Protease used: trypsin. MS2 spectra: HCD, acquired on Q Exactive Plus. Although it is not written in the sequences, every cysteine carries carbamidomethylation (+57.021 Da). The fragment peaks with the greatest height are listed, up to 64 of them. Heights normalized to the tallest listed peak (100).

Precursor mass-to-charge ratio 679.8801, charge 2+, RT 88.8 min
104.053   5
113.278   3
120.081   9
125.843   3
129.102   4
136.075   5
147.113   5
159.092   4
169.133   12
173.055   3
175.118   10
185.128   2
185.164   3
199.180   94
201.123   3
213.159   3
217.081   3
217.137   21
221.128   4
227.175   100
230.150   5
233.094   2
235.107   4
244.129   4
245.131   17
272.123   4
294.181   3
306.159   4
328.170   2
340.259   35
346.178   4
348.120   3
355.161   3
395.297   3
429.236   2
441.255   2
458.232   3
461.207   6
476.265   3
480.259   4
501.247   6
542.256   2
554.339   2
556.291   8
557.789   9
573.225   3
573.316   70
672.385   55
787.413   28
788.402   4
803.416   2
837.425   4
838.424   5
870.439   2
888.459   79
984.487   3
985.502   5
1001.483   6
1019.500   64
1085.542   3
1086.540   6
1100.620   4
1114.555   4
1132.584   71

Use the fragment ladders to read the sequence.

The precursor ion at m/z 679.8801 carries charge 2+, so its neutral mass is 1357.746 Da.

y ions read from the C-terminal end; the starting point is water plus a proton (19.018):
y1 175.118: +156.100 = R
y2 306.159: +131.041 = M
y4 476.265: +170.106 = a gap, perhaps A + V, or G + L/I
y5 573.316: +97.051 = P
y6 672.385: +99.069 = V
y7 787.413: +115.028 = D
y8 888.459: +101.046 = T
y9 1019.500: +131.041 = M
y10 1132.584: +113.084 = L/I
Remaining mass between the last y ion and MH+: 226.17 = a gap consistent with L/I + L/I

b series, N-terminal residue first, counted from a proton (1.007):
b2 227.175: +226.168 = a gap consistent with L/I + L/I
b3 340.259: +113.084 = L/I

That gives <226.168>LMTDVP<170.106>MR; these steps do not settle the rest. L stands for leucine or isoleucine, which have the same mass.

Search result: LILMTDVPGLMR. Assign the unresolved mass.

226.168 = LI (calculated 226.168)
170.106 = GL (calculated 170.106)
The whole peptide comes to 1357.746 Da, against 1357.746 measured.

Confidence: firm
Marked peaks: 175.118 -> y1; 306.159 -> y2; 476.265 -> y4; 573.316 -> y5; 672.385 -> y6; 787.413 -> y7; 888.459 -> y8; 1019.500 -> y9; 1132.584 -> y10; 227.175 -> b2; 340.259 -> b3; 556.291 -> y5-NH3; 1001.483 -> y9-H2O; 501.247 -> y9-H2O²⁺; 557.789 -> y10-H2O²⁺; 554.339 -> b5-H2O; 199.180 -> a2; 217.081 -> int TD; 217.137 -> int LM-CO; 233.094 -> int MT; 245.131 -> int LM; 328.170 -> int LMT-H2O; 346.178 -> int LMT; 348.120 -> int MTD; 461.207 -> int LMTD; 104.053 -> immonium M